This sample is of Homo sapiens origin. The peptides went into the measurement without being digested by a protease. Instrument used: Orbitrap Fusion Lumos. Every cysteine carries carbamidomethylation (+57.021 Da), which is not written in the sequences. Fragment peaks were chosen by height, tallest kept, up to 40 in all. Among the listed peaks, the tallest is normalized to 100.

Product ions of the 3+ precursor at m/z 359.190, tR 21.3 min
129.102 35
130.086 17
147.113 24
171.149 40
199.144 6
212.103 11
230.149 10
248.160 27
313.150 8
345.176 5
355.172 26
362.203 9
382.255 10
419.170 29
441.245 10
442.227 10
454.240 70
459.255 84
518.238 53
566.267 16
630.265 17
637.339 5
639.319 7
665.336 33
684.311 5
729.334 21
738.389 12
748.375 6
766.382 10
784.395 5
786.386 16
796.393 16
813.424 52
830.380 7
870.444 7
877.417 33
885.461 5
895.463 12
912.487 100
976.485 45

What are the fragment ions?
| m/z | ion |
|---|---|
| 147.113 | y1 +K |
| 248.160 | y2 +T |
| 362.203 | y3 +N |
| 459.255 | y4 +P |
| 877.417 | y7 +M(ox)RD |
| 976.485 | y8 +V |
| 199.144 | b2 +VV |
| 129.102 | y1-H2O |
| 130.086 | y1-NH3 |
| 230.149 | y2-H2O |
| 345.176 | y3-NH3 |
| 441.245 | y4-H2O |
| 442.227 | y4-NH3 |
| 813.424 | y7-CH4SO |
| 912.487 | y8-CH4SO |
| 171.149 | a2 |
| 313.150 | internal-PNT |
| 419.170 | internal-M(ox)RD |
| 518.238 | internal-VM(ox)RD |

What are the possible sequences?
VVM(ox)RDPNTK (very strong, 99%)